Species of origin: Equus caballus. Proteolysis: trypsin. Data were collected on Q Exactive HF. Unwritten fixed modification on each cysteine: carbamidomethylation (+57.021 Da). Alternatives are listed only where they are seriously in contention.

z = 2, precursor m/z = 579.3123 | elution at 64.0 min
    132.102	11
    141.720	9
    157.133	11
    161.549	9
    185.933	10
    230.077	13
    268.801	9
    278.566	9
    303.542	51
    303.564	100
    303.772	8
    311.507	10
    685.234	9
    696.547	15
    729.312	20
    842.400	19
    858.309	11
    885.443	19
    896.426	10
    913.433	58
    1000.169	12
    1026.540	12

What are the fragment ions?
y1 132.102 | b2 230.077 | b6 729.312 | b7 842.400 | a8 885.443 | b8 913.433

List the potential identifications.
DNLDRDIALL (prob. 0.99)

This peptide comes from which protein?
Prothrombin (F2, F7BFJ1), residues 457 to 466.

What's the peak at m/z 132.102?
The peak at m/z 132.102 is the ion y1, which here means the last residue (L), charge 1+.